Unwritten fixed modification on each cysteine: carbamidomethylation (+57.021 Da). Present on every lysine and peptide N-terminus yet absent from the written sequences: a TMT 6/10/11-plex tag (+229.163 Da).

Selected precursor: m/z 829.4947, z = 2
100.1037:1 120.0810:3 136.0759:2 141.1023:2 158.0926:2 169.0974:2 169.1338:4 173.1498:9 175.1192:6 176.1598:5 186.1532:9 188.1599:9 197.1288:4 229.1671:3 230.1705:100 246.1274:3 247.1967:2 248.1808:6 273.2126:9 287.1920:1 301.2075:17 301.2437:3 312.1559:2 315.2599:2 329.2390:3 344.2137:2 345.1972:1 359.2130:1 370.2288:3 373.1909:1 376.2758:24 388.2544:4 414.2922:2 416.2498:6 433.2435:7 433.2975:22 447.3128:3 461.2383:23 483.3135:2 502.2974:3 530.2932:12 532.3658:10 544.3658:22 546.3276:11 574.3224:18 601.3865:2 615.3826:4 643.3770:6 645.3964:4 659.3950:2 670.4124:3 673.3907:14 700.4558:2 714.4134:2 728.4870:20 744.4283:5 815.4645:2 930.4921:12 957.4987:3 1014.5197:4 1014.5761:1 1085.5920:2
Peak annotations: 169.13 = int. PV-CO, 197.13 = int. PV, 230.17 = whole tag, 273.21 = a1, 301.21 = b1, 312.16 = int. DPV, 373.19 = int. CLV, 376.28 = y1, 433.24 = a2, 433.30 = y2, 461.24 = b2, 532.37 = y3, 546.33 = a3, 574.32 = b3, 645.40 = a4, 673.39 = b4, 728.49 = y5, 744.43 = b5, 815.46 = b6, 930.49 = b7
Peptide: ACLVAADPVVGK
Estimated confidence: 0.99
PTMs: only the fixed ones; Elemental formula: C68[13C]8H130N16[15N]2O20S; Error: +6.6 ppm; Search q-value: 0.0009; Taxon: Emiliania huxleyi; Precursor neutral mass: 1656.975 Da

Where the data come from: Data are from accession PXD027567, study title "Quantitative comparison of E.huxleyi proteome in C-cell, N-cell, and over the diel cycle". This one is from Emiliania huxleyi. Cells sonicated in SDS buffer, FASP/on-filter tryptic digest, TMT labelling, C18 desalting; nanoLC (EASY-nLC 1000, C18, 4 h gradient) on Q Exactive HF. Cleaved with trypsin. Instrument and fragmentation method: Q Exactive HF, HCD.